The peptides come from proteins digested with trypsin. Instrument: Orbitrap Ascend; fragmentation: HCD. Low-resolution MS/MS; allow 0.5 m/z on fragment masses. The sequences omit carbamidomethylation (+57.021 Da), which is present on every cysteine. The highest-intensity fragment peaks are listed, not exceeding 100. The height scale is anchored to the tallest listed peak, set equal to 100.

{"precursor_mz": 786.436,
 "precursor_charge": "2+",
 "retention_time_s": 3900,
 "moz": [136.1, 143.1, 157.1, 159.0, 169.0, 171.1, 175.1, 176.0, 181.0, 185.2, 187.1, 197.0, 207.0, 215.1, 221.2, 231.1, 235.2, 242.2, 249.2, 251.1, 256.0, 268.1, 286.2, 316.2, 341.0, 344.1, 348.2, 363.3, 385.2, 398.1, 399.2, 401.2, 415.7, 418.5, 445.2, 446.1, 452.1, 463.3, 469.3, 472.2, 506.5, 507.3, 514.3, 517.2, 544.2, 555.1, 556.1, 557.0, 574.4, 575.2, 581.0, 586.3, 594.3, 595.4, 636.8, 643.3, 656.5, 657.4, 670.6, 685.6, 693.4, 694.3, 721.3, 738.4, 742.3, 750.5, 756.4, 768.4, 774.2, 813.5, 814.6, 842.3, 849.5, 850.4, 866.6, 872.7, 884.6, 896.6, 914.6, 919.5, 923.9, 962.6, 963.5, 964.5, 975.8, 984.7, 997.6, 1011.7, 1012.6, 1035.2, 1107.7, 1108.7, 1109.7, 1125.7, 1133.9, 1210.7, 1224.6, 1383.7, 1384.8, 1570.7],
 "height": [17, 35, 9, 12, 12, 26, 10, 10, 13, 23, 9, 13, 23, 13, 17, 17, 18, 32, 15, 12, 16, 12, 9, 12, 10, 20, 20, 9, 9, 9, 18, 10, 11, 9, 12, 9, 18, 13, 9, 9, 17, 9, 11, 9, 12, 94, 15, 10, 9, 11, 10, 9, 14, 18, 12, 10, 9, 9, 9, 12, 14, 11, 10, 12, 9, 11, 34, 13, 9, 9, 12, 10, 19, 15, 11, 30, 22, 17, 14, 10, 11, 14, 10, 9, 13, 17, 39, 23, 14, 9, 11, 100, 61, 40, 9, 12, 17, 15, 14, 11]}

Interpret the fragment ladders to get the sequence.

The precursor has m/z 786.436 and charge 2+, which gives a neutral mass of 1570.857 Da.

y ions read from the C-terminal end; the starting point is water plus a proton (19.018):
y ion 185.2: +166.2 = an unresolved gap
y ion 286.2: +101.0 = T
y ion 399.2: +113.0 = L/I
y ion 514.3: +115.1 = D
y ion 643.3: +129.0 = E
y ion 756.4: +113.1 = L/I
y ion 884.6: +128.2 = K/Q
y ion 997.6: +113.0 = L/I
y ion 1125.7: +128.1 = K/Q
From: last y ion; to: whole peptide (MH+); difference: 446.2 = an unresolved gap

b series (read from the N-terminus; start 1.007, a proton):
b2 235.2: +234.2 = a gap, perhaps A + Y, or F + S, or H + P, or M(+15.99) + S
b3 348.2: +113.0 = L/I
b5 575.2: +227.0 = a gap, perhaps A + R, or K/Q + V, or L/I + N

Given the precursor mass, the b ion at 348.2 and the y ion at 1125.7 break bonds that are 99.0 apart: V

Putting the steps together: <gap 234.2>LV(K/Q)L(K/Q)LEDLT<gap 166.2>. This is not a full sequence. Read L as L or I.

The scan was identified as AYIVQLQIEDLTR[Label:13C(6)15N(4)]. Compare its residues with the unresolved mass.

AY weighs 234.100, for the gap of 234.2.
R[Label:13C(6)15N(4)] weighs 166.109, for the gap of 166.2.
Calculated mass 1570.859 Da; observed 1570.857 Da.

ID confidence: 0.99
Fragment annotation:
  1125.7 y9
  997.6 y8
  756.4 y6
  185.2 y1
  884.6 y7
  348.2 b3
  399.2 y3
  235.2 b2
  136.1 immonium Y
  738.4 y6-H2O
  514.3 y4
  575.2 b5
  643.3 y5
  286.2 y2